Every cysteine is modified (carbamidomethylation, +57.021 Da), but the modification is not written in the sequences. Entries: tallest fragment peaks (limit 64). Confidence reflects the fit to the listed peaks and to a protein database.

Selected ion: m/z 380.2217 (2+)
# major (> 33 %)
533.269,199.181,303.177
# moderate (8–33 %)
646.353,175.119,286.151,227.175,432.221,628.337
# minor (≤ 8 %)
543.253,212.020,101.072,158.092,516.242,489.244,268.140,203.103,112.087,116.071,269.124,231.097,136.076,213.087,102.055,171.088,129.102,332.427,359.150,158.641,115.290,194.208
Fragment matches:
175.119,y1
533.269,y5
646.353,y6
227.175,b2
158.092,y1-NH3
516.242,y5-NH3
628.337,y6-H2O
199.181,a2
112.087,imm. R-NH3
Match: ILDTAAR
Chance of being right: 75%
Other contenders: none

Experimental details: Organism(s): Cupriavidus necator H16. Sample details: strain: Re2058/pCB113 (derived from H16); material: promoter pull-down eluate from crude protein extract; medium: mineral salts medium with canola oil and urea; treatment: promoter DNA pull-down. The digesting enzyme was trypsin. The instrument was Q Exactive HF. Charge deconvolution was applied to those fragments whose charge was readable.